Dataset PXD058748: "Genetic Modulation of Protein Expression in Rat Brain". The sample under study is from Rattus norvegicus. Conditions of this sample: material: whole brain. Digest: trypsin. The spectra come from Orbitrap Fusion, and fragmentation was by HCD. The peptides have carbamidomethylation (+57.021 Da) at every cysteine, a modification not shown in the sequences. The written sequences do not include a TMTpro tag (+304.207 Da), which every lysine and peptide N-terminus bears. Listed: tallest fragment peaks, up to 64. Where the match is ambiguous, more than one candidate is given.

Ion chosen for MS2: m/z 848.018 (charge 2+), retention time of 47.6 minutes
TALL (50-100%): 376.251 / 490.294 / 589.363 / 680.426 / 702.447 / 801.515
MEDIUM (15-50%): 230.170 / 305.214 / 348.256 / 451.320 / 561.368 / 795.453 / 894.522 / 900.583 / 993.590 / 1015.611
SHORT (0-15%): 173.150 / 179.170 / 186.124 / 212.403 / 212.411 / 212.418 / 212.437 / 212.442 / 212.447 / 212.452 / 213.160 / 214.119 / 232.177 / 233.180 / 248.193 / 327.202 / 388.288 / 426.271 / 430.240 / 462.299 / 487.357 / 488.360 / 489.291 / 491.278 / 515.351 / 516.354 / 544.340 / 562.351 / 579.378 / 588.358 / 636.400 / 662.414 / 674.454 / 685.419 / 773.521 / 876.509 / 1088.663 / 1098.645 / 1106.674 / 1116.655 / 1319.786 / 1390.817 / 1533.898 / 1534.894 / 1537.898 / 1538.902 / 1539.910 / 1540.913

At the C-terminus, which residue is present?
K, that is, lysine.

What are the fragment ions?
y1 = 451.320, y2 = 579.378, y3 = 680.426, y4 = 795.453, y5 = 894.522, y6 = 993.590, y7 = 1106.674, y9 = 1319.786, b1 = 376.251, b2 = 490.294, b3 = 589.363, b4 = 702.447, b5 = 801.515, b6 = 900.583, b7 = 1015.611, b8 = 1116.655, y2-17 = 562.351, y3-18 = 662.414, y5-18 = 876.509, y7-18 = 1088.663, b4-17 = 685.419, b8-18 = 1098.645, a1 = 348.256, a2 = 462.299, a3 = 561.368, a4 = 674.454, a5 = 773.521, int. NV-28 = 186.124, int. VI = 213.160, int. NV = 214.119, int. NVI = 327.202, int. NVIV = 426.271, intact tag = 305.214

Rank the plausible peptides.
ANVIVVDTQK [firm, 99%]

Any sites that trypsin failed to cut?
Count: 0.